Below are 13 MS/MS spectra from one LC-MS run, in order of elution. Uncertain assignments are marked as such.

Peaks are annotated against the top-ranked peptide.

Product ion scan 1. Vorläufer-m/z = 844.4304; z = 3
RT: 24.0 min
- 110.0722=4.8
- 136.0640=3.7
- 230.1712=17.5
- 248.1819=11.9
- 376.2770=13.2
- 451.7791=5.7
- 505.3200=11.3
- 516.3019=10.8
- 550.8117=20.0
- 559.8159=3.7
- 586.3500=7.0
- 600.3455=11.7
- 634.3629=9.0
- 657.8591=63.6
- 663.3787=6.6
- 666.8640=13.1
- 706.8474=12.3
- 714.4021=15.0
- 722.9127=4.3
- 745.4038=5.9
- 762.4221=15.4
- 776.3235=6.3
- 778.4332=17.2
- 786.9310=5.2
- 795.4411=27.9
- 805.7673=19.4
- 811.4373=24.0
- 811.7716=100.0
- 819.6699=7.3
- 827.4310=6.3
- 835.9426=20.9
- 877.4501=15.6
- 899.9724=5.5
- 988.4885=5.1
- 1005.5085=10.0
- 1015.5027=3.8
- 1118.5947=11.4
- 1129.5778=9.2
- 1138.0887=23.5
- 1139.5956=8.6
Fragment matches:
376.28: y1
505.32: y2
634.36: y3
762.42: y4
877.45: y5
1005.51: y6
1118.59: y7
451.78: b4++
516.30: b5++
706.85: b8++
988.49: y6-NH3
550.81: b6-H3PO4++
600.35: b7-H3PO4++
657.86: b8-H3PO4++
714.40: b9-H3PO4++
778.43: b10-H3PO4++
835.94: b11-H3PO4++
899.97: b12-H3PO4++
811.44: prec-H3PO4+++
230.17: whole tag
811.77: prec-H3PO4+++ iso1
Sequences that fit:
#1 [TMT6plex]-NK[TMT6plex]SNES[Phospho]VDIQDQEEK[TMT6plex] via the M+1 peak	99%
Elemental formula: C94[13C]12H176N24[15N]3O41P
Calculated mass: 2529.2568 Da
Bond coverage: 9 of 14
Neutral mass: 2530.269 Da (M+1 peak)
Residues whose order the peaks leave open: N1-N4, S6-D8

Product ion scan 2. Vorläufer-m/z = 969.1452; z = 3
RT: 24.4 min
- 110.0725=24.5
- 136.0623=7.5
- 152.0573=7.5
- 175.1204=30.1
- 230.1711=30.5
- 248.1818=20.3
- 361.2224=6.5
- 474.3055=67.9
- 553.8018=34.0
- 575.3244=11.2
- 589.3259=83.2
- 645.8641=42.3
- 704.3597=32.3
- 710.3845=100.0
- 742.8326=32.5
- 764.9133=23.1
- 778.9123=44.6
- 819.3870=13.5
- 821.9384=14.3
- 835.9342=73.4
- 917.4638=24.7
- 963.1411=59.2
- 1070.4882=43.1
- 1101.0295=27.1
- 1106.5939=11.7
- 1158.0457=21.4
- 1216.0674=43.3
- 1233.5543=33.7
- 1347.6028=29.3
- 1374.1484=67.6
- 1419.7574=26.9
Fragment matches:
175.12: y1
361.22: y3
474.31: y4
704.36: y6
819.39: y7
1070.49: y10
1233.55: y11
1347.60: y12
742.83: y13++
1106.59: b5
553.80: b5++
645.86: b7++
1419.76: b8
710.38: b8++
778.91: b9++
835.93: b10++
917.46: b11++
1158.05: b16++
110.07: imm(H)
230.17: whole tag
Sequences that fit:
#1 [TMT6plex]-C[Carbamidomethyl]TK[TMT6plex]EEAIEHNYGGHDDDLSVR via the M+2 peak	99%
Elemental formula: C116[13C]8H193N33[15N]2O43S
Calculated mass: 2902.3921 Da
Bond coverage: 12 of 20
Neutral mass: 2904.414 Da (M+2 peak)
Residues whose order the peaks leave open: C1-E5, A6-I7, G12-H14, S19-V20

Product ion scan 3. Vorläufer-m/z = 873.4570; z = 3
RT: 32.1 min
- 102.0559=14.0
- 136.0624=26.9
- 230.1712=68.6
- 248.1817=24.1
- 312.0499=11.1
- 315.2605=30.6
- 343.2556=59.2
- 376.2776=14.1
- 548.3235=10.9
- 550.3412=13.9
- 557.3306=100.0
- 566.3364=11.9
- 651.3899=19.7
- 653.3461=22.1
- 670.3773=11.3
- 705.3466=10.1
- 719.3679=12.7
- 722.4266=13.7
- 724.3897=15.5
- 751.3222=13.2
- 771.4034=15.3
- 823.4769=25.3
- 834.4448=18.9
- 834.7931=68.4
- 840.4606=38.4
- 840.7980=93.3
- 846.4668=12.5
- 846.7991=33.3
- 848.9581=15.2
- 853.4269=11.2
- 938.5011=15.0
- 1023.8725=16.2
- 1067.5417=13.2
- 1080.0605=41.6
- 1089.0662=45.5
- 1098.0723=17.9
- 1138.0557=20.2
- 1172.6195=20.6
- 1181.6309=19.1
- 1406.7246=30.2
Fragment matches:
376.28: y1
550.34: y3
651.39: y4
722.43: y5
823.48: y6
938.50: y7
1067.54: y8
1406.72: y11
1138.06: y16++
343.26: b1
719.37: b8++
1089.07: y16-H3PO4++
557.33: b6-H3PO4++
670.38: b8-H3PO4++
848.96: b11-H3PO4++
315.26: a1
840.46: prec-H3PO4+++
102.06: imm(E)
230.17: whole tag
840.80: prec-H3PO4+++ iso1
Sequences that fit:
#1 [TMT6plex]-IPC[Carbamidomethyl]K[TMT6plex]SS[Phospho]PELEDTATSSK[TMT6plex] via the M+1 peak	85%
#2 [TMT6plex]-IPC[Carbamidomethyl]K[TMT6plex]S[Phospho]SPELEDTATSSK[TMT6plex] via the M+1 peak	15%
Positional isomers that this scan does not fully resolve.
Elemental formula: C100[13C]12H189N23[15N]3O40PS
Calculated mass: 2616.3326 Da
Bond coverage: 10 of 16
Neutral mass: 2617.349 Da (M+1 peak)
Residues whose order the peaks leave open: P2-S6, P7-E8

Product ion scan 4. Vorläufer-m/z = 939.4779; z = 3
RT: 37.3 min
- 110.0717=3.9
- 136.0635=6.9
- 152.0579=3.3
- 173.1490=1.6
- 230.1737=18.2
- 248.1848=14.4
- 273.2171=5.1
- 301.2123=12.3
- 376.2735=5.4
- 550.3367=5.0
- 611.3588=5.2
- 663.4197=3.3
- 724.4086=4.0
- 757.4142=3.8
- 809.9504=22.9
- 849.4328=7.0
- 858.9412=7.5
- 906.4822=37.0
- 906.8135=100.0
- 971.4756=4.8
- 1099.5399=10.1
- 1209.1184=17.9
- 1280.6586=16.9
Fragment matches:
376.27: y1
550.34: y3
663.42: y4
858.94: y11++
1099.54: b9
757.41: b11++
809.95: y11-H3PO4++
1209.12: y19-H3PO4++
849.43: b13-H3PO4++
971.48: b15-H3PO4++
906.48: prec-H3PO4+++
906.81: prec-H3PO4+++ iso1
Sequences that fit:
#1 [TMT6plex]-APEAAVSEDGK[TMT6plex]S[Phospho]DDELLSSK[TMT6plex] via the M+1 peak	90%
Elemental formula: C108[13C]12H199N25[15N]3O46P
Calculated mass: 2814.4145 Da
Bond coverage: 5 of 19
Neutral mass: 2815.412 Da (M+1 peak)
Residues whose order the peaks leave open: A1-D9, G10-K11, S12-L16

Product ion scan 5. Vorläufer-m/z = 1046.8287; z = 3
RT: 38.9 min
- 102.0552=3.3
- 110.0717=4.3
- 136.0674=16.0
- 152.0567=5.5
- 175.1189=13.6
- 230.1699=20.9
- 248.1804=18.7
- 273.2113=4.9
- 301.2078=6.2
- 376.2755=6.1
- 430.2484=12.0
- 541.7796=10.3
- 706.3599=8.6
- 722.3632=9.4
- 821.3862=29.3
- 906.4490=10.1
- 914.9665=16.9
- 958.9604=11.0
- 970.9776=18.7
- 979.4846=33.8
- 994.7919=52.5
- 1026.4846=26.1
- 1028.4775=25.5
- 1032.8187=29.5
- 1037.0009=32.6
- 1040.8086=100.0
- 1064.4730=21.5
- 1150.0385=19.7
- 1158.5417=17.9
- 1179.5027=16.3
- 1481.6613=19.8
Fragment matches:
175.12: y1
722.36: y6
541.78: y9++
914.97: y15++
979.48: y16++
1037.00: y17++
1158.54: y19++
301.21: b1
430.25: b2
706.36: b4
821.39: b5
1064.47: b7
1179.50: b8
906.45: y15-NH3++
970.98: y16-NH3++
1028.48: y17-NH3++
1150.04: y19-NH3++
273.21: a1
102.06: imm(E)
230.17: whole tag
Sequences that fit:
#1 [TMT6plex]-AEFEDQDDEARVQYEGFRPGMYVR via the M+2 peak	90%
Elemental formula: C134[13C]4H203N36[15N]O45S
Calculated mass: 3135.4559 Da
Bond coverage: 10 of 23
Neutral mass: 3137.464 Da (M+2 peak)
Residues whose order the peaks leave open: F3-E4, Q6-D7, A10-E15, G16-R18, P19-V23

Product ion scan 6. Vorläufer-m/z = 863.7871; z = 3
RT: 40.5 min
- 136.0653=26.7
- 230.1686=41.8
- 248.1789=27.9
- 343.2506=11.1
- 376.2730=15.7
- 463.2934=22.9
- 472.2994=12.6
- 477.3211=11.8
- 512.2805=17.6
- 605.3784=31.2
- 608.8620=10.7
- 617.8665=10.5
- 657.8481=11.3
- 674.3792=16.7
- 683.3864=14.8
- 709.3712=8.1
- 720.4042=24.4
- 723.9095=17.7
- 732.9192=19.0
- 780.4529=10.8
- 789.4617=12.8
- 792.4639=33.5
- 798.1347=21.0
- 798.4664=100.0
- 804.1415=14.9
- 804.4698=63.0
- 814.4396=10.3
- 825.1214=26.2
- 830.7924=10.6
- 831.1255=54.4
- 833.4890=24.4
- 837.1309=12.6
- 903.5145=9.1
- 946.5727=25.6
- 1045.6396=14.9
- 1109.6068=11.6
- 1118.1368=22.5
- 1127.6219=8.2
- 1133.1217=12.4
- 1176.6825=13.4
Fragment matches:
376.27: y1
477.32: y2
605.38: y3
720.40: y4
833.49: y5
946.57: y6
1045.64: y7
1176.68: y8
343.25: b1
512.28: b5-H3PO4++
657.85: b8-H3PO4++
830.79: prec-H3PO4+++
230.17: whole tag
831.13: prec-H3PO4+++ iso1
Sequences that fit:
#1 [TMT6plex]-ISS[Phospho]K[TMT6plex]S[Phospho]PGHMVILDQTK[TMT6plex] via the M+1 peak	40%
#2 [TMT6plex]-IS[Phospho]SK[TMT6plex]S[Phospho]PGHMVILDQTK[TMT6plex] via the M+1 peak	40%
#3 [TMT6plex]-IS[Phospho]S[Phospho]K[TMT6plex]SPGHMVILDQTK[TMT6plex] via the M+1 peak	15%
Positional isomers that this scan does not fully resolve.
Neutral mass: 2588.339 Da (M+1 peak)

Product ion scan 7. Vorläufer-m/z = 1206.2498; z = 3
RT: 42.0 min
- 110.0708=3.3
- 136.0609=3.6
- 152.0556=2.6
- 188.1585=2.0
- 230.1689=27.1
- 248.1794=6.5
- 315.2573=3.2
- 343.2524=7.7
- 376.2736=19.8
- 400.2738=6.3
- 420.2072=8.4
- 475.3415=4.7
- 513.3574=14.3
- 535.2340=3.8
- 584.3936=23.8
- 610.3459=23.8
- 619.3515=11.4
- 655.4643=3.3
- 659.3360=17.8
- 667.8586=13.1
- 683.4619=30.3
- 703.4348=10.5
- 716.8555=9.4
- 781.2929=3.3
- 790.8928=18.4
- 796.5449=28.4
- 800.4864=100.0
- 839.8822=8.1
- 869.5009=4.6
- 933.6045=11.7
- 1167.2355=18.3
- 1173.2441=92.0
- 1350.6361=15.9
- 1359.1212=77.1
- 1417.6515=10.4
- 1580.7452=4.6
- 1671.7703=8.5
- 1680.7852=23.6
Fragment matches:
376.27: y1
475.34: y2
703.43: y4
800.49: y5
659.34: y9++
716.86: y10++
839.88: y12++
343.25: b1
400.27: b2
513.36: b3
584.39: b4
683.46: b5
796.54: b6
933.60: b7
869.50: y6-H3PO4
610.35: y9-H3PO4++
667.86: y10-H3PO4++
790.89: y12-H3PO4++
1417.65: y23-H3PO4++
315.26: a1
655.46: a5
110.07: imm(H)
230.17: whole tag
Sequences that fit:
#1 [TMT6plex]-LGLAVIHGEAQC[Carbamidomethyl]TELDMDDGRHS[Phospho]PPMVK[TMT6plex] via the M+2 peak	85%
#2 [TMT6plex]-LGLAVIHGEAQ[Deamidated]C[Carbamidomethyl]TELDMDDGRHS[Phospho]PPMVK[TMT6plex] via the M+1 peak	15%
Deamidation and a 13C precursor both add about 1 Da.
Elemental formula: C145[13C]8H251N40[15N]2O50PS3
Calculated mass: 3613.7498 Da
Bond coverage: 14 of 27
Neutral mass: 3615.728 Da (M+2 peak)
Residues whose order the peaks leave open: G8-D16, M17-D18, G20-S23, P25-M26

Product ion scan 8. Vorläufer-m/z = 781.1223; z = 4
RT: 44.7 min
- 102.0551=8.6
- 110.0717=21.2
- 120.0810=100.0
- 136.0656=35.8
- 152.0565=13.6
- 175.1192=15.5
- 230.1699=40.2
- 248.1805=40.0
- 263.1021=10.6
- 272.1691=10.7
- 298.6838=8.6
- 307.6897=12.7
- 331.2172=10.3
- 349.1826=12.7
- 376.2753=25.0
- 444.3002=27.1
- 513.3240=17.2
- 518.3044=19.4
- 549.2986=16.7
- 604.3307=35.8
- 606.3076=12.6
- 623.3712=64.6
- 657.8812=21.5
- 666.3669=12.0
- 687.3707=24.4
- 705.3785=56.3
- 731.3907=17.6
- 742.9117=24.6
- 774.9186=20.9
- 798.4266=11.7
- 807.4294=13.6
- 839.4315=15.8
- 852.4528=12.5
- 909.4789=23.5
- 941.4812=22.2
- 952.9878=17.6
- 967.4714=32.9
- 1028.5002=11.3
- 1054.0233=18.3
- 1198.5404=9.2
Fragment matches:
175.12: y1
349.18: y3
549.30: y5
518.30: y7++
623.37: y9++
331.22: b1
444.30: b2
604.33: b3
705.38: b4
852.45: b5
967.47: b6
657.88: y10-H3PO4++
731.39: y11-H3PO4++
774.92: y12-H3PO4++
839.43: y13-H3PO4++
941.48: y15-H3PO4++
1028.50: y17-H3PO4++
687.37: b4-H2O
263.10: internal FD
102.06: imm(E)
120.08: imm(F)
230.17: whole tag
Sequences that fit:
#1 [TMT6plex]-TIC[Carbamidomethyl]TFDSSGFESM[Oxidation]S[Phospho]PIK[TMT6plex]ETVSSR via the M+1 peak	98%
Elemental formula: C124[13C]8H213N30[15N]2O48PS2
Calculated mass: 3119.4598 Da
Bond coverage: 11 of 22
Neutral mass: 3120.460 Da (M+1 peak)
Residues whose order the peaks leave open: S7-S14, P15-I16, K17-E18, T19-V20

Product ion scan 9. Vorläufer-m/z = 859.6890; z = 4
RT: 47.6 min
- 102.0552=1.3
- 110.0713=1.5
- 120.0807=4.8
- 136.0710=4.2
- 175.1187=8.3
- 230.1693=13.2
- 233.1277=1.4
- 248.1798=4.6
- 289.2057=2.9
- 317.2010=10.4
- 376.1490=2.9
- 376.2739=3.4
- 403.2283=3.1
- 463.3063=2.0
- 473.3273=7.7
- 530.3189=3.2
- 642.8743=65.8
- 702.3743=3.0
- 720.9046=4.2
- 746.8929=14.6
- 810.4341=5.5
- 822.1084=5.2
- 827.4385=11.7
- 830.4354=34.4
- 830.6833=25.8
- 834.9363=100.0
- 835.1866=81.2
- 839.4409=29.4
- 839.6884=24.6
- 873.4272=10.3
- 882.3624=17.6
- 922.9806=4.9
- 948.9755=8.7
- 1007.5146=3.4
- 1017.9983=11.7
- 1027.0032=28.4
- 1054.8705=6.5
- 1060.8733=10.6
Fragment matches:
175.12: y1
403.23: y3
702.37: y6
530.32: y7++
642.87: y9++
317.20: b1
873.43: b6
746.89: b9++
948.98: b12++
720.90: y11-H3PO4++
922.98: y14-H3PO4++
1027.00: b14-H3PO4++
289.21: a1
834.94: prec-H3PO4++++
102.06: imm(E)
120.08: imm(F)
230.17: whole tag
835.19: prec-H3PO4++++ iso1
Sequences that fit:
#1 [TMT6plex]-SPWASDFK[TMT6plex]DFQESS[Phospho]PQK[TMT6plex]GLEVER via the M+1 peak	80%
#2 [TMT6plex]-SPWASDFK[TMT6plex]DFQES[Phospho]SPQK[TMT6plex]GLEVER via the M+1 peak	10%
Positional isomers that this scan does not fully resolve.
Neutral mass: 3434.727 Da (M+1 peak)

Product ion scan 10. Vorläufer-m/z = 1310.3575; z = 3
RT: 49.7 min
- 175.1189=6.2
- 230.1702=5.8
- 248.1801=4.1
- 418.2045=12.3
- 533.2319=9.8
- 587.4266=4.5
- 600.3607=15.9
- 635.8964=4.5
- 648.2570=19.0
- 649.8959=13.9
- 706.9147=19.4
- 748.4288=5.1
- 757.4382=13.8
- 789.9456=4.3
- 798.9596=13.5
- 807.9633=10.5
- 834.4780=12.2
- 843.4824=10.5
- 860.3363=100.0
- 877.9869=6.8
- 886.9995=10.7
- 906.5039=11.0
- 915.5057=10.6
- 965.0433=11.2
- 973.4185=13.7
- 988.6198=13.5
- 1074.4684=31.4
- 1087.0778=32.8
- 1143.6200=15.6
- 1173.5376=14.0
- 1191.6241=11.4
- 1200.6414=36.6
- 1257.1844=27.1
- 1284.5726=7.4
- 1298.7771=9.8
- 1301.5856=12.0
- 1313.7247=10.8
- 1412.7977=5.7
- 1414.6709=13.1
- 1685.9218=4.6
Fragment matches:
175.12: y1
418.20: y3
533.23: y4
648.26: y5
860.34: y7
973.42: y8
1074.47: y9
1173.54: y10
1301.59: y11
1414.67: y12
587.43: b1
988.62: b5
600.36: b7++
1298.78: b8
649.90: b8++
706.91: b9++
757.44: b10++
807.96: b11++
843.48: b12++
887.00: b13++
915.51: b14++
965.04: b15++
1087.08: b17++
1143.62: b18++
1200.64: b19++
1257.18: b20++
1313.72: b21++
1284.57: y11-NH3
748.43: b10-H2O++
798.96: b11-H2O++
834.48: b12-H2O++
877.99: b13-H2O++
906.50: b14-H2O++
230.17: whole tag
Sequences that fit:
#1 [TMT6plex]-K[TMT6plex]INSSPNVNTTASGVEDLNIIQVTIPDDDNER via the M+2 peak	99%
Elemental formula: C160[13C]8H278N44[15N]2O61
Calculated mass: 3926.0275 Da
Bond coverage: 24 of 31
Neutral mass: 3928.051 Da (M+2 peak)
Residues whose order the peaks leave open: I2-S5, P6-N7, E16-D17, P26-D27, N30-E31

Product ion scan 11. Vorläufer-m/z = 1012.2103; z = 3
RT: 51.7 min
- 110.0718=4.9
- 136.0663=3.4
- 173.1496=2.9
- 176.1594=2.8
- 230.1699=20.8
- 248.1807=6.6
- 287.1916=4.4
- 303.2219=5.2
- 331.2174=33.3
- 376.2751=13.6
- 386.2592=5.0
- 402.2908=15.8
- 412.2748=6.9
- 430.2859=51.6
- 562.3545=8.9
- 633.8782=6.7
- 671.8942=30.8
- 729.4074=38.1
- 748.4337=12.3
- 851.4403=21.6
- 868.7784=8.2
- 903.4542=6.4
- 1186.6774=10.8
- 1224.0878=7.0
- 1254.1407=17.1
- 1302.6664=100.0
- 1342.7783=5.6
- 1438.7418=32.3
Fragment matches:
376.28: y1
562.35: y2
748.43: y3
1186.68: y7
1342.78: y8
671.89: y8++
729.41: y9++
851.44: y11++
1254.14: y18++
1302.67: y19++
868.78: y19+++
331.22: b1
430.29: b2
412.27: b2-H2O
303.22: a1
402.29: a2
110.07: imm(H)
230.17: whole tag
Sequences that fit:
#1 [TMT6plex]-TVPPETLHIDEDDRPELVWWK[TMT6plex] via the M+1 peak	99%
Elemental formula: C134[13C]8H215N31[15N]2O40
Calculated mass: 3032.6013 Da
Bond coverage: 10 of 20
Neutral mass: 3033.609 Da (M+1 peak)
Residues whose order the peaks leave open: P4-D10, E11-D12, P15-V18

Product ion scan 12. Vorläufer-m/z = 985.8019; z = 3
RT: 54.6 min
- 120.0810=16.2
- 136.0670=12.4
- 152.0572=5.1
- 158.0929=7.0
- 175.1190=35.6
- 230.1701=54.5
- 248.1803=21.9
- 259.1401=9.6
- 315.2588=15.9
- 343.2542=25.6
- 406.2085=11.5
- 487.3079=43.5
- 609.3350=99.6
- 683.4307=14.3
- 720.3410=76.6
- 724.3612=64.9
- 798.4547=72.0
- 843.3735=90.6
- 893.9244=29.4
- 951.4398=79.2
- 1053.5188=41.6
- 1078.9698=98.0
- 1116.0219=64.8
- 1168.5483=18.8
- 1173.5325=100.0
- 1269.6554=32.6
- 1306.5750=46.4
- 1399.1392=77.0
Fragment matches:
175.12: y1
609.34: y5
724.36: y6
1053.52: y9
1168.55: y10
720.34: y12++
843.37: y14++
1078.97: y18++
1306.58: y23++
343.25: b1
487.31: b3
683.43: b5
798.45: b6
1269.66: b10
893.92: b14++
951.44: b15++
1116.02: b18++
1173.53: b19++
158.09: y1-NH3
259.14: y2-NH3
406.21: y3-NH3
315.26: a1
120.08: imm(F)
230.17: whole tag
Sequences that fit:
#1 [TMT6plex]-LGSPVDNLEDMDRDDLTDDSVFTR via the M+1 peak	90%
Elemental formula: C120[13C]4H197N32[15N]O48S
Calculated mass: 2953.3814 Da
Bond coverage: 11 of 23
Neutral mass: 2954.384 Da (M+1 peak)
Residues whose order the peaks leave open: G2-S3, P4-V5, N7-D10, M11-D12, R13-D14, L16-D18, S20-T23

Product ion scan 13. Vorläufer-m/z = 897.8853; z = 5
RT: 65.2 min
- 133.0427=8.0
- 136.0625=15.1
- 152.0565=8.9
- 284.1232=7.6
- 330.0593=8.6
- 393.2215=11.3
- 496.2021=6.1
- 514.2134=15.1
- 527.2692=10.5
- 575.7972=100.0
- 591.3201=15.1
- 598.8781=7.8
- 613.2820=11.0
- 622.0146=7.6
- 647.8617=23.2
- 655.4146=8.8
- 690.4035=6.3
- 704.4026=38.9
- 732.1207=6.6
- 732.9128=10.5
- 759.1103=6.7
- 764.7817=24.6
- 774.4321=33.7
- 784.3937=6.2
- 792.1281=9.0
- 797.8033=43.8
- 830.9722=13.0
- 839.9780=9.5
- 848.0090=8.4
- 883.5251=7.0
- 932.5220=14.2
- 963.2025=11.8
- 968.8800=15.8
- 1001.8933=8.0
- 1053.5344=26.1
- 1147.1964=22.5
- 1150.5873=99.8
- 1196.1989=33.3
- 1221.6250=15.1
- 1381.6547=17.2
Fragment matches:
393.22: y3
784.39: y6
1053.53: y9
527.27: y9++
1150.59: y10
575.80: y10++
1221.63: y11
1381.65: y12
591.32: b6++
647.86: b7++
704.40: b8++
732.91: b9++
839.98: b11++
932.52: b13++
764.78: b15+++
1196.20: b16++
797.80: b16+++
968.88: b21+++
1001.89: b22+++
598.88: b7-H3PO4++
655.41: b8-H3PO4++
774.43: b10-H2O++
830.97: b11-H2O++
848.01: b12-H3PO4++
883.53: b13-H3PO4++
284.12: internal PAD
514.21: internal PADTE
613.28: internal PADTEV
133.04: imm(C(cam))
Sequences that fit:
#1 [TMT6plex]-K[TMT6plex]QS[Phospho]LGELIGTLNAAK[TMT6plex]VPADTEVVC[Carbamidomethyl]APPTAYIDFAR via the M+2 peak	99%
Elemental formula: C189[13C]12H328N46[15N]3O61PS
Calculated mass: 4482.3842 Da
Bond coverage: 16 of 34
Neutral mass: 4484.390 Da (M+2 peak)
Residues whose order the peaks leave open: K1-E6, T10-L11, N12-A13, A14-K15, P17-E21, P27-A29, Y30-D32, F33-R35

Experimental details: The sample comes from Homo sapiens. Experimental condition: strain: NCI-H1155; material: cells; health: lung cancer cell line; dose: 1 µM; time: 3 h; extract: IMAC phosphopeptide enrichment; tmt channels: DMSO vehicle, foretinib, cabozantinib (duplicates each). The digestion used trypsin. Run on Q Exactive.